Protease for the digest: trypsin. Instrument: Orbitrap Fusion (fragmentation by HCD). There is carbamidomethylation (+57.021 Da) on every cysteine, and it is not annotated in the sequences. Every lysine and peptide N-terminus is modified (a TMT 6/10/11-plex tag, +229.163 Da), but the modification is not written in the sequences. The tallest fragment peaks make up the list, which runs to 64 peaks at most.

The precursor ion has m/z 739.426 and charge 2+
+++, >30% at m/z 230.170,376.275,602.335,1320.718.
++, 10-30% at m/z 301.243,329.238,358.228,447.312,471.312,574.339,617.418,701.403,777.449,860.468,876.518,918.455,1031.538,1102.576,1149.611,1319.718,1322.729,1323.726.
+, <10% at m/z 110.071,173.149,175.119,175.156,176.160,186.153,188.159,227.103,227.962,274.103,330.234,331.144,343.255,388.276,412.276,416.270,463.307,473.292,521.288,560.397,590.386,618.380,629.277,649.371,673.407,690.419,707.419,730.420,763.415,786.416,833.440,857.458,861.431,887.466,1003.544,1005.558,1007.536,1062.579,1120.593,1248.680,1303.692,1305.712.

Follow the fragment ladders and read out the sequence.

The neutral mass is 1476.837 Da for the 2+ precursor at m/z 739.426.

y series, read from the C-terminus, starting from water plus a proton (19.018):
y1 376.275: +357.257 = K(+229.16)
y2 447.312: +71.037 = A
y3 560.397: +113.085 = L/I
y4 617.418: +57.021 = G
y5 777.449: +160.031 = C(+57.02)
y6 876.518: +99.069 = V
y7 1005.558: +129.040 = E
y8 1062.579: +57.021 = G
y9 1149.611: +87.032 = S
Spacing between the final y ion and MH+: 328.23 = V with the terminal +229.16

b ladder, starting at 1.007 for a proton, read from the N-terminus:
b1 329.238: +328.231 = V with the terminal +229.16
b2 416.270: +87.032 = S
b3 473.292: +57.022 = G
b4 602.335: +129.043 = E
b5 701.403: +99.068 = V
b6 861.431: +160.028 = C(+57.02)
b7 918.455: +57.024 = G
b8 1031.538: +113.083 = L/I
b9 1102.576: +71.038 = A
End of the b ladder to MH+ - H2O: 357.26 = K(+229.16)

Assigned peptide VSGEVCGLAK, theoretical mass 1476.838 Da. Caveat: nothing in these steps tells L from I.

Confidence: confident, 99%
What each peak is:
376.275 → y1 +K
447.312 → y2 +A
560.397 → y3 +L
617.418 → y4 +G
777.449 → y5 +C
876.518 → y6 +V
1005.558 → y7 +E
1062.579 → y8 +G
1149.611 → y9 +S
329.238 → b1 +V
416.270 → b2 +S
473.292 → b3 +G
602.335 → b4 +E
701.403 → b5 +V
861.431 → b6 +C
918.455 → b7 +G
1031.538 → b8 +L
1102.576 → b9 +A
301.243 → a1
388.276 → a2
574.339 → a4
673.407 → a5
833.440 → a6
1003.544 → a8
730.420 → prec-18(2+)
274.103 → internal SGE
331.144 → internal CGL
230.170 → tag ion